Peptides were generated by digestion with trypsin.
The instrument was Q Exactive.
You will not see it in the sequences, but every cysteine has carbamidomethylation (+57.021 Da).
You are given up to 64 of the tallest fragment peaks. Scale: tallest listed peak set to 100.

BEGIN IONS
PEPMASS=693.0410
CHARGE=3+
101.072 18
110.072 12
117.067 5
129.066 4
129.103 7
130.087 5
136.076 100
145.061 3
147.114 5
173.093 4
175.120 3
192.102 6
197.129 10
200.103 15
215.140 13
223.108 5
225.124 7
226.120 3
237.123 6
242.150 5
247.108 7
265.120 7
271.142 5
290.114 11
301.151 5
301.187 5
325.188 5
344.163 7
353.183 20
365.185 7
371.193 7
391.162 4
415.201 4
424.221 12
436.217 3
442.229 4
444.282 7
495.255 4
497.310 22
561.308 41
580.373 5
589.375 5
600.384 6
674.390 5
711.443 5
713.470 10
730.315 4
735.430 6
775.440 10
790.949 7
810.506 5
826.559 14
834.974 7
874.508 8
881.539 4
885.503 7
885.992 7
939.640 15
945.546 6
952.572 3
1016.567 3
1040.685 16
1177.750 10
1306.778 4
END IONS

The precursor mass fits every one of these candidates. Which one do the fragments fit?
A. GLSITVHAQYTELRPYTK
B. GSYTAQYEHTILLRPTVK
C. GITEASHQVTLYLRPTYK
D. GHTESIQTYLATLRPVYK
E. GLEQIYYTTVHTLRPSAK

B, GSYTAQYEHTILLRPTVK.

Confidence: very high, 99%
Marked peaks: 101.07 -> Q immonium, 110.07 -> H immonium, 117.07 -> a2, 129.10 -> y1-H2O, 130.09 -> y1-NH3, 136.08 -> Y immonium, 145.06 -> b2, 147.11 -> y1, 173.09 -> int(TA), 197.13 -> int(TI-H2O), 200.10 -> int(AQ), 215.14 -> int(TI), 237.12 -> int(YT-CO), 247.11 -> int(YT-H2O), 265.12 -> int(YT), 290.11 -> b3-H2O, 301.15 -> int(TAQ), 391.16 -> b4-H2O, 444.28 -> y4, 580.37 -> y10-H2O++, 589.38 -> y10++, 600.38 -> y5, 713.47 -> y6, 735.43 -> y12++, 790.95 -> y13-NH3++, 826.56 -> y7, 834.97 -> y14++, 885.50 -> y15++, 939.64 -> y8, 1040.69 -> y9, 1177.75 -> y10, 1306.78 -> y11